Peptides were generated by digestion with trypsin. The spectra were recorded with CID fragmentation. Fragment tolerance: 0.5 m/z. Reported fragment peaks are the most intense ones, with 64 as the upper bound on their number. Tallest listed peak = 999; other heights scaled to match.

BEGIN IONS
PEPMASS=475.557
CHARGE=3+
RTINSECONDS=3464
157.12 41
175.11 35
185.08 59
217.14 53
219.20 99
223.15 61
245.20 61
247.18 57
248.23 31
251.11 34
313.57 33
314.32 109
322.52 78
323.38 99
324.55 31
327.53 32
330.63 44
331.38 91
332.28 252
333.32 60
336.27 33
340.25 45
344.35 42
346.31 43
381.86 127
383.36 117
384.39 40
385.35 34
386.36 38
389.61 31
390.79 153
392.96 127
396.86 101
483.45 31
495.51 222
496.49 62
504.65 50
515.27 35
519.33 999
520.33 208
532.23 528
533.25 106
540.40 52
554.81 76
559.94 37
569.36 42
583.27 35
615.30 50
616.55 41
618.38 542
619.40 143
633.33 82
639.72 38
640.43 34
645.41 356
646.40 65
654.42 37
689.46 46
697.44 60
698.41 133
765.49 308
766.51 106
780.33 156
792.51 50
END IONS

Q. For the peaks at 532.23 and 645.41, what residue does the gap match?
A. Gap of 113.18 observed, consistent with residue mass 113.08 for leucine or isoleucine (L/I).

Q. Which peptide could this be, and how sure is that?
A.
1) NRDC(cam)SFLDAAQK | 99%

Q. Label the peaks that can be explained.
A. 314.32 -> y_6-18^2+ | 323.38 -> y_6^2+ | 346.31 -> y_3 | 381.86 -> b_6-18^2+ | 386.36 -> b_3 | 390.79 -> b_6^2+ | 396.86 -> y_7^2+ | 532.23 -> y_5 | 533.25 -> y_5 M+1 | 540.40 -> b_9^2+ | 615.30 -> b_5-18 | 633.33 -> b_5 | 645.41 -> y_6 | 646.40 -> y_6 M+1 | 780.33 -> b_6 | 792.51 -> y_7

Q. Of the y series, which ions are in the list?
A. y3, y5, y6 and y7.

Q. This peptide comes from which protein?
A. Tail-specific protease (B9G79_13740, A0A1Z3NAS6, Bdellovibrio bacteriovorus), residues 97 to 108.

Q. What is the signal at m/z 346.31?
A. Peak at m/z 346.31, assigned y_3: the last 3 residues (AQK), charge 1+.